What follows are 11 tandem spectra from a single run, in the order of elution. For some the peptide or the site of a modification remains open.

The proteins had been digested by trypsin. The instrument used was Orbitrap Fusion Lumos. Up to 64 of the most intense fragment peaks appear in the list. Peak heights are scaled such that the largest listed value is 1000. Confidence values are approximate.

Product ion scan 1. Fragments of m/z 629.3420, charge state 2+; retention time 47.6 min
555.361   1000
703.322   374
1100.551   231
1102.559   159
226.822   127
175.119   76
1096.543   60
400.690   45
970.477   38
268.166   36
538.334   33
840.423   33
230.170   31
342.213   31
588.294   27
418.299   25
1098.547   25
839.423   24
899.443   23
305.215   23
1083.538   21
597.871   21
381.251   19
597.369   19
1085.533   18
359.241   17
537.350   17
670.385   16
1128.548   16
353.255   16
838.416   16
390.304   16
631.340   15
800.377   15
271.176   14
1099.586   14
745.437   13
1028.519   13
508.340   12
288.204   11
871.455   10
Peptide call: [TMTpro]-N[Ammonia-loss]GEDPVAIR
Reliability: medium
Competing matches: nothing close
Fragment annotation:
555.361   1000 (y5)
703.322   374 (b4)
1100.551   231 (unassigned)
1102.559   159 (unassigned)
226.822   127 (unassigned)
175.119   76 (y1)
1096.543   60 (unassigned)
400.690   45 (unassigned)
970.477   38 (b7)
268.166   36 (int(PVA))
538.334   33 (y5-NH3)
840.423   33 (unassigned)
230.170   31 (unassigned)
342.213   31 (y3-NH3)
588.294   27 (b3)
418.299   25 (unassigned)
1098.547   25 (unassigned)
839.423   24 (y8-NH3)
899.443   23 (b6)
305.215   23 (cleaved tag)
1083.538   21 (unassigned)
597.871   21 (unassigned)
381.251   19 (int(PVAI))
597.369   19 (unassigned)
1085.533   18 (unassigned)
359.241   17 (y3)
537.350   17 (unassigned)
670.385   16 (y6)
1128.548   16 (unassigned)
353.255   16 (unassigned)
838.416   16 (unassigned)
390.304   16 (unassigned)
631.340   15 (unassigned)
800.377   15 (b5)
271.176   14 (y2-NH3)
1099.586   14 (unassigned)
745.437   13 (unassigned)
1028.519   13 (unassigned)
508.340   12 (unassigned)
288.204   11 (y2)
871.455   10 (unassigned)

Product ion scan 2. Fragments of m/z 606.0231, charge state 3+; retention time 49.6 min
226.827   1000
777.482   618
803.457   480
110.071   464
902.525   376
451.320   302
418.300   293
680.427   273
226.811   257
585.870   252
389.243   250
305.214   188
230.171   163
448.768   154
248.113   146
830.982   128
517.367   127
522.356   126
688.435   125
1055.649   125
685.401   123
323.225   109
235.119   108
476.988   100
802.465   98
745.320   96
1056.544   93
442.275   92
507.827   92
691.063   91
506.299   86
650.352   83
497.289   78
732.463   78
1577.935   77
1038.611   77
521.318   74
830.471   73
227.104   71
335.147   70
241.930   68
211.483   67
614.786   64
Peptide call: [TMTpro]-IVGNN[Deamidated]VHPGTAK[TMTpro]
Reliability: high
Competing matches: nothing close
Molecular formula: C68[13C]14H136N18[15N]4O23; Mass error: -1.4 ppm; Stretches of unproven order: G3-N4, G9-T10
Fragment annotation:
226.827   1000 (unassigned)
777.482   618 (y5)
803.457   480 (b5)
110.071   464 (imm H)
902.525   376 (b6)
451.320   302 (y1)
418.300   293 (b1)
680.427   273 (y4)
226.811   257 (unassigned)
585.870   252 (unassigned)
389.243   250 (y5^2)
305.214   188 (cleaved tag)
230.171   163 (unassigned)
448.768   154 (y6-H2O^2)
248.113   146 (unassigned)
830.982   128 (unassigned)
517.367   127 (b2)
522.356   126 (y2)
688.435   125 (b4)
1055.649   125 (unassigned)
685.401   123 (unassigned)
323.225   109 (unassigned)
235.119   108 (int(HP))
476.988   100 (unassigned)
802.465   98 (unassigned)
745.320   96 (unassigned)
1056.544   93 (unassigned)
442.275   92 (unassigned)
507.827   92 (unassigned)
691.063   91 (unassigned)
506.299   86 (unassigned)
650.352   83 (y10^2)
497.289   78 (unassigned)
732.463   78 (unassigned)
1577.935   77 (unassigned)
1038.611   77 (unassigned)
521.318   74 (unassigned)
830.471   73 (unassigned)
227.104   71 (unassigned)
335.147   70 (unassigned)
241.930   68 (unassigned)
211.483   67 (unassigned)
614.786   64 (unassigned)

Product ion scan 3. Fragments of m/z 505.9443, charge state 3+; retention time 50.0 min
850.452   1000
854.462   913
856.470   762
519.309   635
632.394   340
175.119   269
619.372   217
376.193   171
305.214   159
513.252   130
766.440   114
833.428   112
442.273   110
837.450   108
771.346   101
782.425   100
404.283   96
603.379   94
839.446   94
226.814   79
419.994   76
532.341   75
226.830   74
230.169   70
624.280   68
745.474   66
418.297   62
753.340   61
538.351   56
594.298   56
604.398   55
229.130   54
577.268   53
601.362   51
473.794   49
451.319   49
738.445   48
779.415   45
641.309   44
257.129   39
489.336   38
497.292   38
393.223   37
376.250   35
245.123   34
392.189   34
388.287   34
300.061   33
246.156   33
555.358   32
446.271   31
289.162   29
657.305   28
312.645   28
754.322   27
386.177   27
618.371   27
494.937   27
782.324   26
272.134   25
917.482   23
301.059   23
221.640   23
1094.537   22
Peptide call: unidentified

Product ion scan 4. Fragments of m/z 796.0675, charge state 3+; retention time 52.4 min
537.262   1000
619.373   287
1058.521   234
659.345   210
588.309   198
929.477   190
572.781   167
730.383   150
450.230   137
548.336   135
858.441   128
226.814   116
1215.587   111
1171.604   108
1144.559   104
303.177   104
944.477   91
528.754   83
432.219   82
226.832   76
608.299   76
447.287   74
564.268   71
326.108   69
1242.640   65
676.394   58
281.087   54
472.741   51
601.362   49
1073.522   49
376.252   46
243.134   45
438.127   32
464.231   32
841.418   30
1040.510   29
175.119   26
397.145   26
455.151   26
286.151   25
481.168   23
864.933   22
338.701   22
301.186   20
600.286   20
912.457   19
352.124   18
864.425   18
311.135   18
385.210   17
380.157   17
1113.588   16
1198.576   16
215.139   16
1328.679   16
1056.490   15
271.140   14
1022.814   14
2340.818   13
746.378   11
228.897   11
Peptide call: [TMTpro]-AATAGN[Ammonia-loss]GNEAAIEAQAAGVEQR
Reliability: very low
Competing matches: [TMTpro]-AATAGNGN[Ammonia-loss]EAAIEAQAAGVEQR, very low
Positional isomers that this scan does not fully resolve.
Fragment annotation (best match):
537.262   1000 (unassigned)
619.373   287 (b4)
1058.521   234 (y10)
659.345   210 (y6)
588.309   198 (y5)
929.477   190 (y9)
572.781   167 (unassigned)
730.383   150 (y7)
450.230   137 (unassigned)
548.336   135 (b3)
858.441   128 (y8)
226.814   116 (unassigned)
1215.587   111 (b11)
1171.604   108 (y11)
1144.559   104 (b10)
303.177   104 (y2)
944.477   91 (b8)
528.754   83 (unassigned)
432.219   82 (y3)
226.832   76 (unassigned)
608.299   76 (unassigned)
447.287   74 (b2)
564.268   71 (unassigned)
326.108   69 (int(GN[Ammonia-loss]GN))
1242.640   65 (y12)
676.394   58 (b5)
281.087   54 (unassigned)
472.741   51 (unassigned)
601.362   49 (b4-H2O)
1073.522   49 (b9)
376.252   46 (b1)
243.134   45 (int(IE))
438.127   32 (unassigned)
464.231   32 (unassigned)
841.418   30 (y8-NH3)
1040.510   29 (y10-H2O)
175.119   26 (y1)
397.145   26 (unassigned)
455.151   26 (unassigned)
286.151   25 (y2-NH3)
481.168   23 (unassigned)
864.933   22 (unassigned)
338.701   22 (unassigned)
301.186   20 (unassigned)
600.286   20 (unassigned)
912.457   19 (y9-NH3)
352.124   18 (unassigned)
864.425   18 (unassigned)
311.135   18 (unassigned)
385.210   17 (int(EAAI))
380.157   17 (unassigned)
1113.588   16 (unassigned)
1198.576   16 (unassigned)
215.139   16 (int(IE-CO))
1328.679   16 (b12)
1056.490   15 (b9-NH3)
271.140   14 (int(AQA))
1022.814   14 (unassigned)
2340.818   13 (unassigned)
746.378   11 (unassigned)
228.897   11 (unassigned)

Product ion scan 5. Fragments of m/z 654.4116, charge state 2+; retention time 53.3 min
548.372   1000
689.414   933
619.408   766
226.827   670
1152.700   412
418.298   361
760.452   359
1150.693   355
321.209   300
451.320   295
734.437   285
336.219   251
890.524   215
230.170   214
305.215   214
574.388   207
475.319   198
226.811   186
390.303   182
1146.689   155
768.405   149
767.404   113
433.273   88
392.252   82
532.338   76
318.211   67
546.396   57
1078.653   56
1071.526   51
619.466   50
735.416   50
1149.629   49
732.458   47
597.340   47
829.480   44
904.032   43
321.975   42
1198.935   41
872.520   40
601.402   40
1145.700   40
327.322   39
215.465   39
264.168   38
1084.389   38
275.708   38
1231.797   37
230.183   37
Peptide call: [TMTpro]-IGVN[Deamidated]APK[TMTpro]
Reliability: high
Competing matches: nothing close
Molecular formula: C47[13C]14H104N10[15N]4O16; Mass error: -1.5 ppm; Stretches of unproven order: none
Fragment annotation:
548.372   1000 (y2)
689.414   933 (b4)
619.408   766 (y3)
226.827   670 (unassigned)
1152.700   412 (unassigned)
418.298   361 (b1)
760.452   359 (b5)
1150.693   355 (unassigned)
321.209   300 (unassigned)
451.320   295 (y1)
734.437   285 (y4)
336.219   251 (unassigned)
890.524   215 (y6)
230.170   214 (unassigned)
305.215   214 (cleaved tag)
574.388   207 (b3)
475.319   198 (b2)
226.811   186 (unassigned)
390.303   182 (a1)
1146.689   155 (unassigned)
768.405   149 (unassigned)
767.404   113 (unassigned)
433.273   88 (unassigned)
392.252   82 (unassigned)
532.338   76 (unassigned)
318.211   67 (unassigned)
546.396   57 (a3)
1078.653   56 (unassigned)
1071.526   51 (unassigned)
619.466   50 (unassigned)
735.416   50 (unassigned)
1149.629   49 (unassigned)
732.458   47 (a5)
597.340   47 (unassigned)
829.480   44 (unassigned)
904.032   43 (unassigned)
321.975   42 (unassigned)
1198.935   41 (unassigned)
872.520   40 (unassigned)
601.402   40 (y3-H2O)
1145.700   40 (unassigned)
327.322   39 (unassigned)
215.465   39 (unassigned)
264.168   38 (unassigned)
1084.389   38 (unassigned)
275.708   38 (unassigned)
1231.797   37 (unassigned)
230.183   37 (unassigned)

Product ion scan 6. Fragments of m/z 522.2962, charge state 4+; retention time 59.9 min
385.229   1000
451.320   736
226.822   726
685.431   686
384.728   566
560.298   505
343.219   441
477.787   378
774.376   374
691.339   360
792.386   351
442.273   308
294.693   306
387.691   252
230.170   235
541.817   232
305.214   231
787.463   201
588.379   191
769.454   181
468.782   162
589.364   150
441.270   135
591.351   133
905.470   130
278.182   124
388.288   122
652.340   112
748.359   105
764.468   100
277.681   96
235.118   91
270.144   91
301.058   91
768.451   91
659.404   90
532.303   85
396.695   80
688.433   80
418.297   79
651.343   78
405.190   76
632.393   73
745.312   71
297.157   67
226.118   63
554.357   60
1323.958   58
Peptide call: [TMTpro]-D[Dehydrated]GTMTLVGAPATPHK[TMTpro]
Reliability: low
Competing matches: [TMTpro]-DGT[Dehydrated]MTLVGAPATPHK[TMTpro], very low
Positional isomers that this scan does not fully resolve.
Fragment annotation (best match):
385.229   1000 (y4-NH3^2)
451.320   736 (y1)
226.822   726 (unassigned)
685.431   686 (y3)
384.728   566 (unassigned)
560.298   505 (b3)
343.219   441 (y3^2)
477.787   378 (y6^2)
774.376   374 (b5-H2O)
691.339   360 (b4)
792.386   351 (b5)
442.273   308 (unassigned)
294.693   306 (y2^2)
387.691   252 (unassigned)
230.170   235 (unassigned)
541.817   232 (y8^2)
305.214   231 (cleaved tag)
787.463   201 (unassigned)
588.379   191 (y2)
769.454   181 (y4-NH3)
468.782   162 (y6-H2O^2)
589.364   150 (unassigned)
441.270   135 (unassigned)
591.351   133 (y9^2)
905.470   130 (b6)
278.182   124 (unassigned)
388.288   122 (unassigned)
652.340   112 (unassigned)
748.359   105 (unassigned)
764.468   100 (unassigned)
277.681   96 (unassigned)
235.118   91 (int(PH))
270.144   91 (int(PAT))
301.058   91 (unassigned)
768.451   91 (unassigned)
659.404   90 (unassigned)
532.303   85 (a3)
396.695   80 (unassigned)
688.433   80 (unassigned)
418.297   79 (unassigned)
651.343   78 (unassigned)
405.190   76 (unassigned)
632.393   73 (unassigned)
745.312   71 (unassigned)
297.157   67 (int(GAPA))
226.118   63 (int(GAP))
554.357   60 (unassigned)
1323.958   58 (unassigned)

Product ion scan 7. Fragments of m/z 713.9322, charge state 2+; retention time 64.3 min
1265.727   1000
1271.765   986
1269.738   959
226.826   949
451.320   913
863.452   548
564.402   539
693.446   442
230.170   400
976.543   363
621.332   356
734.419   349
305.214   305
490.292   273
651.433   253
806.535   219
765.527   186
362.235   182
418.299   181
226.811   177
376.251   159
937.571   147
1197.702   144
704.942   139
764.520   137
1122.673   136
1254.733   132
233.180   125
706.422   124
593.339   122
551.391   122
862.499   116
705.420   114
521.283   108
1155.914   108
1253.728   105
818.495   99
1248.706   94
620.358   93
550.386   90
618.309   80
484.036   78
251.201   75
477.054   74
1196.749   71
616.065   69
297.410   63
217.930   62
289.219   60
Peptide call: [TMTpro]-GQMIQ[Deamidated]LK[TMTpro]
Reliability: high
Competing matches: nothing close
Molecular formula: C51[13C]14H113N11[15N]4O17S; Mass error: -0.9 ppm; Stretches of unproven order: none
Fragment annotation:
1265.727   1000 (unassigned)
1271.765   986 (unassigned)
1269.738   959 (unassigned)
226.826   949 (unassigned)
451.320   913 (y1)
863.452   548 (b5)
564.402   539 (y2)
693.446   442 (y3)
230.170   400 (unassigned)
976.543   363 (b6)
621.332   356 (b3)
734.419   349 (b4)
305.214   305 (cleaved tag)
490.292   273 (b2)
651.433   253 (unassigned)
806.535   219 (y4)
765.527   186 (unassigned)
362.235   182 (b1)
418.299   181 (unassigned)
226.811   177 (unassigned)
376.251   159 (unassigned)
937.571   147 (y5)
1197.702   144 (unassigned)
704.942   139 (unassigned)
764.520   137 (unassigned)
1122.673   136 (unassigned)
1254.733   132 (unassigned)
233.180   125 (unassigned)
706.422   124 (a4)
593.339   122 (a3)
551.391   122 (unassigned)
862.499   116 (unassigned)
705.420   114 (p-NH3^2)
521.283   108 (unassigned)
1155.914   108 (unassigned)
1253.728   105 (unassigned)
818.495   99 (unassigned)
1248.706   94 (unassigned)
620.358   93 (unassigned)
550.386   90 (unassigned)
618.309   80 (unassigned)
484.036   78 (unassigned)
251.201   75 (unassigned)
477.054   74 (unassigned)
1196.749   71 (unassigned)
616.065   69 (unassigned)
297.410   63 (unassigned)
217.930   62 (unassigned)
289.219   60 (unassigned)

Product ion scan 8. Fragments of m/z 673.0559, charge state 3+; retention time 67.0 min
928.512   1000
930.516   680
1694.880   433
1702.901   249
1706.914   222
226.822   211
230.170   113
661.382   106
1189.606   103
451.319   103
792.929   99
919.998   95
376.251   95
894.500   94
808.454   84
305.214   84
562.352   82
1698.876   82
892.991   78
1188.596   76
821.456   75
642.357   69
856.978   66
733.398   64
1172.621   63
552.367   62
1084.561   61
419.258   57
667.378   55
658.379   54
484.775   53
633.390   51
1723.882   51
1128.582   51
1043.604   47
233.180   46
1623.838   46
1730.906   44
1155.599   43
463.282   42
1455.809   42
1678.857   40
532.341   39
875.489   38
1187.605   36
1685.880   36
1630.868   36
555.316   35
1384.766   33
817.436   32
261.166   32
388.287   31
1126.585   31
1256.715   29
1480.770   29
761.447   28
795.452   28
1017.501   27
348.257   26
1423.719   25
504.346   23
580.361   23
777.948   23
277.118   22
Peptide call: [TMTpro]-ASVAQNVILNETK[TMTpro], carrying a sodium ion in place of a proton (+21.982 Da) at an undetermined site
Reliability: fairly high
Competing matches: nothing close
Fragment annotation:
928.512   1000 (unassigned)
930.516   680 (y5)
1694.880   433 (unassigned)
1702.901   249 (unassigned)
1706.914   222 (unassigned)
226.822   211 (unassigned)
230.170   113 (unassigned)
661.382   106 (unassigned)
1189.606   103 (unassigned)
451.319   103 (y1)
792.929   99 (unassigned)
919.998   95 (unassigned)
376.251   95 (b1)
894.500   94 (unassigned)
808.454   84 (unassigned)
305.214   84 (cleaved tag)
562.352   82 (b3)
1698.876   82 (unassigned)
892.991   78 (unassigned)
1188.596   76 (unassigned)
821.456   75 (y12^2)
642.357   69 (unassigned)
856.978   66 (unassigned)
733.398   64 (unassigned)
1172.621   63 (unassigned)
552.367   62 (y2)
1084.561   61 (unassigned)
419.258   57 (unassigned)
667.378   55 (p-NH3^3)
658.379   54 (unassigned)
484.775   53 (unassigned)
633.390   51 (b4)
1723.882   51 (unassigned)
1128.582   51 (unassigned)
1043.604   47 (y6)
233.180   46 (unassigned)
1623.838   46 (unassigned)
1730.906   44 (unassigned)
1155.599   43 (unassigned)
463.282   42 (b2)
1455.809   42 (y10)
1678.857   40 (unassigned)
532.341   39 (unassigned)
875.489   38 (b6)
1187.605   36 (unassigned)
1685.880   36 (unassigned)
1630.868   36 (unassigned)
555.316   35 (unassigned)
1384.766   33 (y9)
817.436   32 (y4)
261.166   32 (unassigned)
388.287   31 (unassigned)
1126.585   31 (unassigned)
1256.715   29 (y8)
1480.770   29 (unassigned)
761.447   28 (b5)
795.452   28 (unassigned)
1017.501   27 (unassigned)
348.257   26 (a1)
1423.719   25 (unassigned)
504.346   23 (unassigned)
580.361   23 (unassigned)
777.948   23 (y11^2)
277.118   22 (unassigned)

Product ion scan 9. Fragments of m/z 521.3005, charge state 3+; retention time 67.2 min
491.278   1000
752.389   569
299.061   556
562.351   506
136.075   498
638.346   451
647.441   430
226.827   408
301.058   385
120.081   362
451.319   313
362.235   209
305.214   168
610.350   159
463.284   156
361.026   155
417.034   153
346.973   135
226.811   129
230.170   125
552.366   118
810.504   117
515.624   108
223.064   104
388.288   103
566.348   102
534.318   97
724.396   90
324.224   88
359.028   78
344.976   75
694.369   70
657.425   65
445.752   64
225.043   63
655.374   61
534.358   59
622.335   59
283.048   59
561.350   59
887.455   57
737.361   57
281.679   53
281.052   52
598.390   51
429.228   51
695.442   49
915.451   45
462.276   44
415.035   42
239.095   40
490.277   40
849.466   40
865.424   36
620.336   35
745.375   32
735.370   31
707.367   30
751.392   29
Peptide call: [TMTpro]-GEFNYLT[Dehydrated]K[TMTpro]
Reliability: medium
Competing matches: nothing close
Fragment annotation:
491.278   1000 (b2)
752.389   569 (b4)
299.061   556 (unassigned)
562.351   506 (unassigned)
136.075   498 (imm Y)
638.346   451 (b3)
647.441   430 (y3)
226.827   408 (unassigned)
301.058   385 (unassigned)
120.081   362 (imm F)
451.319   313 (y1)
362.235   209 (b1)
305.214   168 (cleaved tag)
610.350   159 (a3)
463.284   156 (a2)
361.026   155 (unassigned)
417.034   153 (unassigned)
346.973   135 (unassigned)
226.811   129 (unassigned)
230.170   125 (unassigned)
552.366   118 (unassigned)
810.504   117 (y4)
515.624   108 (p-NH3^3)
223.064   104 (unassigned)
388.288   103 (unassigned)
566.348   102 (unassigned)
534.318   97 (unassigned)
724.396   90 (a4)
324.224   88 (y3^2)
359.028   78 (unassigned)
344.976   75 (unassigned)
694.369   70 (unassigned)
657.425   65 (unassigned)
445.752   64 (unassigned)
225.043   63 (unassigned)
655.374   61 (unassigned)
534.358   59 (y2)
622.335   59 (unassigned)
283.048   59 (unassigned)
561.350   59 (unassigned)
887.455   57 (a5)
737.361   57 (unassigned)
281.679   53 (unassigned)
281.052   52 (unassigned)
598.390   51 (unassigned)
429.228   51 (unassigned)
695.442   49 (unassigned)
915.451   45 (b5)
462.276   44 (unassigned)
415.035   42 (unassigned)
239.095   40 (unassigned)
490.277   40 (unassigned)
849.466   40 (unassigned)
865.424   36 (unassigned)
620.336   35 (b3-H2O)
745.375   32 (unassigned)
735.370   31 (b4-NH3)
707.367   30 (unassigned)
751.392   29 (unassigned)

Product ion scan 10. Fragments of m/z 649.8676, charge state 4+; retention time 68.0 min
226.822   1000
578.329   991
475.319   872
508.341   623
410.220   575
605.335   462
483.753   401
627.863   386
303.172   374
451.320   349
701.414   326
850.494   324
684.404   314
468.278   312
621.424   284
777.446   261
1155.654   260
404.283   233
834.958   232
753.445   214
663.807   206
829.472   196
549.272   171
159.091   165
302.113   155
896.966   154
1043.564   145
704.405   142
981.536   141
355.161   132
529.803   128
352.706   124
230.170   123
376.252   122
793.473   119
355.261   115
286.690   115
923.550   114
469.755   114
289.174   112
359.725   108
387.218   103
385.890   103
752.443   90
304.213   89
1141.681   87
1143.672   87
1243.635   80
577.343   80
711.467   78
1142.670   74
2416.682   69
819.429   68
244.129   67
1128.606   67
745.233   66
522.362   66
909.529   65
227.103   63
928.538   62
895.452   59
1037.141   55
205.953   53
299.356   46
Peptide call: [TMTpro]-VAPEQVDWIVPHQAN[Deamidated]K[TMTpro]R
Reliability: fairly high
Competing matches: [TMTpro]-VAPEQVDWIVPHQ[Deamidated]ANK[TMTpro]R, very low
Positional isomers that this scan does not fully resolve.
Molecular formula: C105[13C]14H188N28[15N]4O32; Mass error: -0.2 ppm; Stretches of unproven order: P3-E4, H12-N15, K16-R17
Fragment annotation (best match):
226.822   1000 (unassigned)
578.329   991 (y7^2)
475.319   872 (b2)
508.341   623 (unassigned)
410.220   575 (unassigned)
605.335   462 (unassigned)
483.753   401 (unassigned)
627.863   386 (y8^2)
303.172   374 (unassigned)
451.320   349 (unassigned)
701.414   326 (b4)
850.494   324 (unassigned)
684.404   314 (y9^2)
468.278   312 (unassigned)
621.424   284 (unassigned)
777.446   261 (y10^2)
1155.654   260 (y7)
404.283   233 (b1)
834.958   232 (y11^2)
753.445   214 (unassigned)
663.807   206 (unassigned)
829.472   196 (b5)
549.272   171 (unassigned)
159.091   165 (imm W)
302.113   155 (unassigned)
896.966   154 (unassigned)
1043.564   145 (b7)
704.405   142 (unassigned)
981.536   141 (int(PHQAN[Deamidated]K[TMTpro]))
355.161   132 (int(PEQ))
529.803   128 (y6^2)
352.706   124 (unassigned)
230.170   123 (unassigned)
376.252   122 (unassigned)
793.473   119 (unassigned)
355.261   115 (unassigned)
286.690   115 (unassigned)
923.550   114 (unassigned)
469.755   114 (unassigned)
289.174   112 (unassigned)
359.725   108 (unassigned)
387.218   103 (unassigned)
385.890   103 (y7^3)
752.443   90 (unassigned)
304.213   89 (y2^2)
1141.681   87 (unassigned)
1143.672   87 (unassigned)
1243.635   80 (unassigned)
577.343   80 (unassigned)
711.467   78 (unassigned)
1142.670   74 (unassigned)
2416.682   69 (unassigned)
819.429   68 (unassigned)
244.129   67 (unassigned)
1128.606   67 (unassigned)
745.233   66 (unassigned)
522.362   66 (unassigned)
909.529   65 (unassigned)
227.103   63 (unassigned)
928.538   62 (b6)
895.452   59 (unassigned)
1037.141   55 (unassigned)
205.953   53 (unassigned)
299.356   46 (unassigned)

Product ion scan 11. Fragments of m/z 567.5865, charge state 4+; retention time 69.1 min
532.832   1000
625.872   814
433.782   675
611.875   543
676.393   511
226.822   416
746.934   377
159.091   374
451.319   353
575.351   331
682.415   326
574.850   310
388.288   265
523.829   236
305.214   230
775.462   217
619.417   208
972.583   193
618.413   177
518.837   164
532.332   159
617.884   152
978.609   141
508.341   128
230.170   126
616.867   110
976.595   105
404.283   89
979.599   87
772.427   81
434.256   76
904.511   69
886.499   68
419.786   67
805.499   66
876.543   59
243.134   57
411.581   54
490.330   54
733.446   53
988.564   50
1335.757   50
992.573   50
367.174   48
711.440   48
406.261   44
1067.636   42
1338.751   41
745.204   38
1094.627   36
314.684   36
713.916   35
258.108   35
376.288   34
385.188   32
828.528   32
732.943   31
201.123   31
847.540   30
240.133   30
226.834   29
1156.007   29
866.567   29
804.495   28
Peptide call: [TMTpro]-EK[TMTpro]PTWLEVD[Dehydrated]AGK[TMTpro]
Reliability: fairly high
Competing matches: nothing close
Molecular formula: C86[13C]21H170N18[15N]6O28; Mass error: +1.1 ppm; Stretches of unproven order: P3-T4, D9-A10
Fragment annotation:
532.832   1000 (b4^2)
625.872   814 (b5^2)
433.782   675 (b2^2)
611.875   543 (unassigned)
676.393   511 (y4)
226.822   416 (unassigned)
746.934   377 (b7^2)
159.091   374 (imm W)
451.319   353 (y1)
575.351   331 (unassigned)
682.415   326 (b6^2)
574.850   310 (unassigned)
388.288   265 (unassigned)
523.829   236 (b4-H2O^2)
305.214   230 (cleaved tag)
775.462   217 (y5)
619.417   208 (unassigned)
972.583   193 (unassigned)
618.413   177 (unassigned)
518.837   164 (unassigned)
532.332   159 (unassigned)
617.884   152 (unassigned)
978.609   141 (unassigned)
508.341   128 (y2)
230.170   126 (unassigned)
616.867   110 (b5-H2O^2)
976.595   105 (unassigned)
404.283   89 (unassigned)
979.599   87 (unassigned)
772.427   81 (unassigned)
434.256   76 (b1)
904.511   69 (y6)
886.499   68 (y6-H2O)
419.786   67 (unassigned)
805.499   66 (unassigned)
876.543   59 (unassigned)
243.134   57 (int(LE))
411.581   54 (unassigned)
490.330   54 (y2-H2O)
733.446   53 (unassigned)
988.564   50 (unassigned)
1335.757   50 (unassigned)
992.573   50 (unassigned)
367.174   48 (int(PTW-H2O))
711.440   48 (unassigned)
406.261   44 (a1)
1067.636   42 (unassigned)
1338.751   41 (unassigned)
745.204   38 (unassigned)
1094.627   36 (unassigned)
314.684   36 (unassigned)
713.916   35 (unassigned)
258.108   35 (unassigned)
376.288   34 (unassigned)
385.188   32 (int(PTW))
828.528   32 (unassigned)
732.943   31 (unassigned)
201.123   31 (unassigned)
847.540   30 (unassigned)
240.133   30 (unassigned)
226.834   29 (unassigned)
1156.007   29 (unassigned)
866.567   29 (unassigned)
804.495   28 (unassigned)